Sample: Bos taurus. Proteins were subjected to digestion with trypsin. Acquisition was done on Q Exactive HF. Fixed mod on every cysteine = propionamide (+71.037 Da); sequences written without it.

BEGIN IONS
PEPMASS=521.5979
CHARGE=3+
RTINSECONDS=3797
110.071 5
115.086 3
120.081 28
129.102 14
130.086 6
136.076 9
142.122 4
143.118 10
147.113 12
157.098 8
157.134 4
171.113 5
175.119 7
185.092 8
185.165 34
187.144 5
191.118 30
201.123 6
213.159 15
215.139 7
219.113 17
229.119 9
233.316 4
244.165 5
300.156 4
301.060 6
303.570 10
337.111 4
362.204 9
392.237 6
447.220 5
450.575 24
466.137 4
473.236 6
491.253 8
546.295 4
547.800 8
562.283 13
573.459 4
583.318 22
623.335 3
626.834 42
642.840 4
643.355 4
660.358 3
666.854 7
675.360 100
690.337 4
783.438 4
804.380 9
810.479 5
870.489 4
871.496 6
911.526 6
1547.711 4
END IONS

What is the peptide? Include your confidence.
AFLDALQNQAEAGSK
Estimated probability: 0.99

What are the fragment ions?
191.118	a2
120.081	imm. F
219.113	b2
129.102	y1-H2O
562.283	y6
147.113	y1
804.380	y8
362.204	y4
491.253	y5
130.086	y1-NH3
473.236	y5-H2O
447.220	b4
300.156	internal-LDA
690.337	y7

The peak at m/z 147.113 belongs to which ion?
For m/z 147.113, the assignment is y1: the last residue (K), charge 1+.

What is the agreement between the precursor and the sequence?
With a calculated m/z of 521.5985, the error comes to -1.1 ppm.